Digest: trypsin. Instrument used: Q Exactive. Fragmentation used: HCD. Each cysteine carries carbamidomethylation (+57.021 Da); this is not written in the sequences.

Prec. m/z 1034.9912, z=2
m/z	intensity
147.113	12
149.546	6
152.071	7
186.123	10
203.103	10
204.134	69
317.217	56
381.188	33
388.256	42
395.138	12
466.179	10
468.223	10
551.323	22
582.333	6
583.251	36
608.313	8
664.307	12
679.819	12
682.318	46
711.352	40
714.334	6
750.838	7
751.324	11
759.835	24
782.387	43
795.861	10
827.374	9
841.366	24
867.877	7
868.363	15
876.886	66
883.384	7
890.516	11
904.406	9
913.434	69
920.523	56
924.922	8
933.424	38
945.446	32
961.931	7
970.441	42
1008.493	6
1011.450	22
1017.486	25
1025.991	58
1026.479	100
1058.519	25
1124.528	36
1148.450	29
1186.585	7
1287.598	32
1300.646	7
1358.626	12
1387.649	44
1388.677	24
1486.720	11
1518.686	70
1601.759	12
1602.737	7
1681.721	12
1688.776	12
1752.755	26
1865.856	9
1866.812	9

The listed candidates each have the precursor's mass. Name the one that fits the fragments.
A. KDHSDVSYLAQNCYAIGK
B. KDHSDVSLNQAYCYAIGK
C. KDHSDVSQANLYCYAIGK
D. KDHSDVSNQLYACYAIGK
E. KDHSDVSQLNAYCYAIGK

Candidate D, KDHSDVSNQLYACYAIGK. Matching the b and y ions to the spectrum gives 27 for A, 29 for B, 27 for C, 35 for D and 29 for E.

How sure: confident
Peak identities: {"prec-NH3++": 1026.479, "b13": 1518.686, "y2": 204.134, "y16++": 913.434, "b15++": 876.886, "prec-H2O++": 1025.991, "y3": 317.217, "b6": 682.318, "y12": 1387.649, "y7": 782.387, "y4": 388.256, "y6": 711.352, "b16++": 933.424, "b5": 583.251, "b10": 1124.528, "b3": 381.188, "y8": 945.446, "b11": 1287.598, "b15": 1752.755, "y9": 1058.519, "b13++": 759.835, "b14++": 841.366, "b9": 1011.450, "y5": 551.323, "b15-NH3++": 868.363, "y1": 147.113, "y15": 1688.776, "y14": 1601.759, "b12++": 679.819, "b6-H2O": 664.307, "b12": 1358.626, "b14": 1681.721, "internal YAC": 395.138, "b7-H2O": 751.324, "y13": 1486.720, "y2-H2O": 186.123, "b4": 468.223, "b16": 1865.856, "b16-NH3++": 924.922, "b8": 883.384, "b15-H2O++": 867.877, "b13-H2O++": 750.838, "y11": 1300.646, "b17++": 961.931, "y10": 1186.585}